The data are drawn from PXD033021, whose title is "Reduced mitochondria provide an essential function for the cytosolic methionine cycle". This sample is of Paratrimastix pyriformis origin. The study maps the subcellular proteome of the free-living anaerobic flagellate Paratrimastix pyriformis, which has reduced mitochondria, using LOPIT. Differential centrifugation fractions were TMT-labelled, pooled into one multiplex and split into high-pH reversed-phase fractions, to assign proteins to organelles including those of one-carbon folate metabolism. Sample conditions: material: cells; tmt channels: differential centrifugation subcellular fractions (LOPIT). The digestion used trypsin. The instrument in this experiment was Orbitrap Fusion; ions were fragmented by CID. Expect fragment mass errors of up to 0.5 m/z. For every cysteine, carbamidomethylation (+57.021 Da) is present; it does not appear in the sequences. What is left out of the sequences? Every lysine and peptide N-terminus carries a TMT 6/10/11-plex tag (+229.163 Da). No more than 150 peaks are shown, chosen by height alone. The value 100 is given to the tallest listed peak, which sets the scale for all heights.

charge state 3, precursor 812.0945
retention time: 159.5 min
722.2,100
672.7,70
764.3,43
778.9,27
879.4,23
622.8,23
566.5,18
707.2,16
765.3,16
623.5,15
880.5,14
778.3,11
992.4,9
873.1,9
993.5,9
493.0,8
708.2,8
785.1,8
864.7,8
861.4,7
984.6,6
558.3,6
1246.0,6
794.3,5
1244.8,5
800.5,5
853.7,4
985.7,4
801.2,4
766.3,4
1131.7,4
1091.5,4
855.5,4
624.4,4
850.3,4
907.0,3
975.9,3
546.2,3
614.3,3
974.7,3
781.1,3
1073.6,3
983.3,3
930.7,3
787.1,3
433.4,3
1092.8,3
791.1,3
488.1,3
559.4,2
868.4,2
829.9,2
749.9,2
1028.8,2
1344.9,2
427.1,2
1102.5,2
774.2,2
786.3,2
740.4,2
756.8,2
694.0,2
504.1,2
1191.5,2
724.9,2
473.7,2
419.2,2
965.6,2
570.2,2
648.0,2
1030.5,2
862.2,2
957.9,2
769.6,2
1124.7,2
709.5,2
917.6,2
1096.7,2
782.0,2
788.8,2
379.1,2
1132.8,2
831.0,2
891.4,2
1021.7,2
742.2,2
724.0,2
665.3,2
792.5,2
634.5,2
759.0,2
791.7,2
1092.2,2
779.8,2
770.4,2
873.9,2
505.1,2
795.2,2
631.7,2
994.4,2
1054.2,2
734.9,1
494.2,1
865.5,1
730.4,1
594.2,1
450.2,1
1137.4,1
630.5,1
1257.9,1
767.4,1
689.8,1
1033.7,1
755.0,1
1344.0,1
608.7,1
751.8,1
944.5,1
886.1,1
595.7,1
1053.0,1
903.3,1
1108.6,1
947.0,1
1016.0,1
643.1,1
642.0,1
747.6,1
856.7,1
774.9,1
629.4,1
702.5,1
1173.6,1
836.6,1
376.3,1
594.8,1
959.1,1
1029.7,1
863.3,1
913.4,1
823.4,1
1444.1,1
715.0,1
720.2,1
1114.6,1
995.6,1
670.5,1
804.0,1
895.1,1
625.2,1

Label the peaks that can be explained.
y6 = 707.2, y7 = 764.3, y8 = 879.4, y9 = 992.4, y10 = 1091.5, y10(2+) = 546.2, b4 = 558.3, b7 = 855.5, b8 = 984.6, b8(2+) = 493.0, b9 = 1131.7, b9(2+) = 566.5, b10 = 1244.8, b10(2+) = 622.8, b11(2+) = 672.7, b12(2+) = 722.2, b13(2+) = 778.9, b15(2+) = 864.7, y8-H2O = 861.4, b4+i = 559.4, y6+i = 708.2, y7+i = 765.3, y8-H2O+i = 862.2, y8+i = 880.5, b8+i = 985.7, b9+i = 1132.8

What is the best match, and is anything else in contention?
ASGLPSLEFIVVLDGPCAM[Oxidation]GR
Reliability: 99%

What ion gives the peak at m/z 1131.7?
m/z: 1131.7 | Ion: b9 | Description: the first 9 residues (ASGLPSLEF), charge 1+